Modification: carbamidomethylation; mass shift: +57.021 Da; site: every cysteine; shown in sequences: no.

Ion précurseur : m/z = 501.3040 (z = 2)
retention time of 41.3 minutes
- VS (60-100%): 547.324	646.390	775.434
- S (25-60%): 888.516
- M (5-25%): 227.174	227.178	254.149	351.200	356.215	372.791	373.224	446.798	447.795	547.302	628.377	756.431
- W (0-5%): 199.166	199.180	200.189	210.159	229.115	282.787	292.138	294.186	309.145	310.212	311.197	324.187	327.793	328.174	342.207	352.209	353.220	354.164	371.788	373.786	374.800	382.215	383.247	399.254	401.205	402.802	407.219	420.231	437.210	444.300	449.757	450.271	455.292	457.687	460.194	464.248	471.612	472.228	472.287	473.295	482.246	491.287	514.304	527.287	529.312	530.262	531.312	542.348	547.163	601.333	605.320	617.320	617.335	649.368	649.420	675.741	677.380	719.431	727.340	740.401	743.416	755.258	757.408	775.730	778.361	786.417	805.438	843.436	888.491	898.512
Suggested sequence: LLEVPVGFK
Match confidence: fair, 65%
Alternative assignments: LIEVPVGFK (speculative, 30%)
Ion assignments (best match): 294.186 y2, 351.200 y3, 450.271 y4, 547.324 y5, 646.390 y6, 775.434 y7, 888.516 y8, 227.174 b2, 356.215 b3, 455.292 b4, 199.180 a2, 229.115 EV internal, 254.149 PVG internal, 353.220 VPVG internal

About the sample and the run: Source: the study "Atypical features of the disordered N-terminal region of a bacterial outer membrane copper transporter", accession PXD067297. The sample analysed here came from Caulobacter vibrioides NA1000. Conditions of this sample: strain: NA1000; medium: PYE. Protease: trypsin. Analysis was carried out on timsTOF Pro.